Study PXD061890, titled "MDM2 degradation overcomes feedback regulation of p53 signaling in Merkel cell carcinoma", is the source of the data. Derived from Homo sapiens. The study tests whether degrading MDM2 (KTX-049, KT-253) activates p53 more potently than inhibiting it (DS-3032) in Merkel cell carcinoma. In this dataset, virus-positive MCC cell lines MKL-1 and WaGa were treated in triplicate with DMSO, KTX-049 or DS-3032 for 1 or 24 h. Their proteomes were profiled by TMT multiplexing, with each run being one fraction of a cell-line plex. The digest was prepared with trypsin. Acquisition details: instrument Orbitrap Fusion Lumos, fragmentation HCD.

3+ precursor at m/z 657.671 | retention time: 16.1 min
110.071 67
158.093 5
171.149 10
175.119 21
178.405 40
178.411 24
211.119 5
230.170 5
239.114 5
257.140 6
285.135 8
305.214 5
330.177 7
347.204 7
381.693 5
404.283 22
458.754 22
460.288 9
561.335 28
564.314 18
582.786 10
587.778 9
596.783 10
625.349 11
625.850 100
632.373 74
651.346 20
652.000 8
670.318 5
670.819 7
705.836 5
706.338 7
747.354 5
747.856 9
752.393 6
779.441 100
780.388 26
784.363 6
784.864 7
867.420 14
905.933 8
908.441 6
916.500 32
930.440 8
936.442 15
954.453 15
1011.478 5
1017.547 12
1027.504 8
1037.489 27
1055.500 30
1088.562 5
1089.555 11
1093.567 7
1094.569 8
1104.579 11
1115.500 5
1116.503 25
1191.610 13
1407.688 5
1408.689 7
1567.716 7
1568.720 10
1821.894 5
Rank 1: (+304.21)-VC(+57.02)SESSTHFATLTAR
Estimated confidence: 0.99
Calculated mass: 1969.9852 Da
Intensity explained: 72%
Backbone bonds with an ion: 13 of 14
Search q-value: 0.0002
Stretches of unproven order: T13-A14
Identified fragments:
110.071 67 Imm-H
158.093 5 y1-NH3
171.149 10 n/a
175.119 21 y1
178.405 40 n/a
178.411 24 n/a
211.119 5 int TH-CO
230.170 5 n/a
239.114 5 int TH
257.140 6 int HF-CO
285.135 8 int HF
305.214 5 cleaved tag
330.177 7 y3-NH3
347.204 7 y3
381.693 5 n/a
404.283 22 b1
458.754 22 y8++
460.288 9 y4
561.335 28 y5
564.314 18 b2
582.786 10 n/a
587.778 9 b8-H2O++
596.783 10 b8++
625.349 11 n/a
625.850 100 n/a
632.373 74 y6
651.346 20 b3
652.000 8 prec-NH3+++
670.318 5 b9++
670.819 7 b9++ 13C
705.836 5 b10++
706.338 7 b10++ 13C
747.354 5 b11-H2O++
747.856 9 b11-H2O++ 13C
752.393 6 a4
779.441 100 y7
780.388 26 b4
784.363 6 y14++
784.864 7 y14++ 13C
867.420 14 b5
905.933 8 n/a
908.441 6 n/a
916.500 32 y8
930.440 8 n/a
936.442 15 b6-H2O
954.453 15 b6
1011.478 5 n/a
1017.547 12 y9
1027.504 8 a7
1037.489 27 b7-H2O
1055.500 30 b7
1088.562 5 n/a
1089.555 11 n/a
1093.567 7 n/a
1094.569 8 n/a
1104.579 11 y10
1115.500 5 n/a
1116.503 25 n/a
1191.610 13 y11
1407.688 5 y13
1408.689 7 y13 13C
1567.716 7 y14
1568.720 10 y14 13C
1821.894 5 n/a